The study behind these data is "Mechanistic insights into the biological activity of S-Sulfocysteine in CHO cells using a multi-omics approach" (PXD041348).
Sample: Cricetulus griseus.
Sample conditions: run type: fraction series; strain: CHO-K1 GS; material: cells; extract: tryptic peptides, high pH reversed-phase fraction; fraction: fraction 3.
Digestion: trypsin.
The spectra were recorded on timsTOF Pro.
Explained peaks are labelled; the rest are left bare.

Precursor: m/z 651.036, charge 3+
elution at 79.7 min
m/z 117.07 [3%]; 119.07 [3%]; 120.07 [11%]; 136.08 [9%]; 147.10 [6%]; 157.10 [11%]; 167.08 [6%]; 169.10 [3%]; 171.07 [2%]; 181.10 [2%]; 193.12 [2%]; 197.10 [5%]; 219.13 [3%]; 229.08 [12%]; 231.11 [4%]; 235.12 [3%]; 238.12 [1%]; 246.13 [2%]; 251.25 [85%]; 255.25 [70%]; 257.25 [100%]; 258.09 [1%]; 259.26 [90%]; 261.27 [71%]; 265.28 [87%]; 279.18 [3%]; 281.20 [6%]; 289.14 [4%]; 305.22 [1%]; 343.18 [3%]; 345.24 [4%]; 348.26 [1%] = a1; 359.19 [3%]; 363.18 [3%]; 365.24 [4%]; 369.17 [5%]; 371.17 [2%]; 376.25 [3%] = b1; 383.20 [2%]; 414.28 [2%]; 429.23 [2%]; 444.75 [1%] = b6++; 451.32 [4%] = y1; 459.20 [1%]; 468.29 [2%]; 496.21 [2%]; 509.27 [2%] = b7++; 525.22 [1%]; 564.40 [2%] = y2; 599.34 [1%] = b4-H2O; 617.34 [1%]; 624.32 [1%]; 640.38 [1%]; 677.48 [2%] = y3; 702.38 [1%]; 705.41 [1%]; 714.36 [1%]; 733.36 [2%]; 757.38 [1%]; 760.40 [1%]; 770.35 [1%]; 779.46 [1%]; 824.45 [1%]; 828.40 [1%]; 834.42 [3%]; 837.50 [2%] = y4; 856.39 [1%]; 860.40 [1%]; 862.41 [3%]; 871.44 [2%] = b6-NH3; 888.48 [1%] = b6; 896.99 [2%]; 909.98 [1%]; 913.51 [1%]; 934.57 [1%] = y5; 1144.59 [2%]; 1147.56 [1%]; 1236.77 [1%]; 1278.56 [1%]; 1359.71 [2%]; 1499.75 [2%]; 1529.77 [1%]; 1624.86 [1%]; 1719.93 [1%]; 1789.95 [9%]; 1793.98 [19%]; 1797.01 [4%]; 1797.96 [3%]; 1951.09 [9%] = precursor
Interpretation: (+304.21)-APSGRDEPC(+57.02)LLK(+304.21)
ID confidence: 0.90
PTMs: a TMTpro tag on the N-terminus, carbamidomethylation on C9 and a TMTpro tag on K12 | Bond coverage: 7 of 11 | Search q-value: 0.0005